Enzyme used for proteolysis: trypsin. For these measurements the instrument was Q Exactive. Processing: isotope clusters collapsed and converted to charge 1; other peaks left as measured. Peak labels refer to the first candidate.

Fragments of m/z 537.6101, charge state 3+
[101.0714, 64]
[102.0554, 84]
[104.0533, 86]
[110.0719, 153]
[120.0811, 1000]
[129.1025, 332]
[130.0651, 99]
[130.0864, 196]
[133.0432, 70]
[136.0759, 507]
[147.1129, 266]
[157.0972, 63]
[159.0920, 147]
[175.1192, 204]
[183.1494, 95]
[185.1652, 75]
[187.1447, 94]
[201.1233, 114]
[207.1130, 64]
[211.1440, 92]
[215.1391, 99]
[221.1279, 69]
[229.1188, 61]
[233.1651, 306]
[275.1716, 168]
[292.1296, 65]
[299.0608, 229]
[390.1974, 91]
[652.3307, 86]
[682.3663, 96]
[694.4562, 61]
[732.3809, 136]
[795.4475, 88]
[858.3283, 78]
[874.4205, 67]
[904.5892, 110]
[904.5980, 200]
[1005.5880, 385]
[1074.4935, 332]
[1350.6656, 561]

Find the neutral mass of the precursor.
Result 1609.808 Da; calc: (m/z − 1.00728) × 3.

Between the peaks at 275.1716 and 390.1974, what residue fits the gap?
The peaks are 115.0258 apart, matching aspartate (D) with residue mass 115.0269.

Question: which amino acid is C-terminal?
It is lysine (K).

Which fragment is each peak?
101.0714	imm(Q)
104.0533	imm(M)
120.0811	imm(F)
129.1025	y1-H2O
130.0864	y1-NH3
136.0759	imm(Y)
147.1129	y1
159.0920	imm(W)
201.1233	y2-NH3
233.1651	a2
275.1716	y3
292.1296	internal QY
390.1974	y4
652.3307	y6
732.3809	y12(2+)
1350.6656	y11

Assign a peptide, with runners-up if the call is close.
FLMRPWQYVDGAK, probability 99%

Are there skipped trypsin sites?
There are none.